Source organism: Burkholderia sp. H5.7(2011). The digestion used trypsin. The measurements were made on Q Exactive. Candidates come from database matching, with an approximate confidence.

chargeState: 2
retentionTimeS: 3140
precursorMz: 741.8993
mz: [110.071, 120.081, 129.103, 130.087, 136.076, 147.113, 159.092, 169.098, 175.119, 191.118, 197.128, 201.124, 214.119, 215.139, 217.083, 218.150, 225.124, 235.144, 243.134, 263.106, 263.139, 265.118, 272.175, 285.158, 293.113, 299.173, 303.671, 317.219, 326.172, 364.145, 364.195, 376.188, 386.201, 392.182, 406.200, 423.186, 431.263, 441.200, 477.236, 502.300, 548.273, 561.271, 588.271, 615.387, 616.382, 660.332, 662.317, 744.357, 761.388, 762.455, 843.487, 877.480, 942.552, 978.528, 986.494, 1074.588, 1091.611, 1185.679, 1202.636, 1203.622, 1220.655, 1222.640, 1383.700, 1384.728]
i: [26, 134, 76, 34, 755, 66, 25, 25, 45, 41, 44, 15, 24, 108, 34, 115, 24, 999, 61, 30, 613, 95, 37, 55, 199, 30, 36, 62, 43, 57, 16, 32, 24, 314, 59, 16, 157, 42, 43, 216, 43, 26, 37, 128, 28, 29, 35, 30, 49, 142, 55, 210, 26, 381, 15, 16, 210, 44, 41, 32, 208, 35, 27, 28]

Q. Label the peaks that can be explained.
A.
ion	m/z
immonium F	120.081
y1-H2O+	129.103
y1-NH3+	130.087
immonium Y	136.076
y1+	147.113
int. LT-H2O	197.128
y2-NH3+	201.124
int. NV	214.119
int. LT	215.139
int. TD	217.083
y2+	218.150
int. EL-H2O	225.124
a2+	235.144
int. EL	243.134
int. DF	263.106
b2+	263.139
int. YE-CO	265.118
int. ANV	285.158
int. YE	293.113
int. LAN	299.173
y3+	317.219
int. DFL	376.188
b3+	392.182
int. YEL	406.200
y4+	431.263
int. LTDF	477.236
y5+	502.300
y6+	615.387
y7+	762.455
y8+	877.480
y9+	978.528
y10-NH3+	1074.588
y10+	1091.611
y11-H2O+	1202.636
y11-NH3+	1203.622
y11+	1220.655

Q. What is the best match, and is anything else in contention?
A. VYELTDFLANVAK
Assignment confidence: confident, 99%

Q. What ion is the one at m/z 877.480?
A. The peak at m/z 877.480 is y8+: the last 8 residues (DFLANVAK), charge 1+.

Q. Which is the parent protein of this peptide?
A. (Fe-S)-binding protein (JAO13_14240, A0A8E1VDA8, Burkholderia cepacia), residues 108 to 120; number of other genes with the same peptide: 9.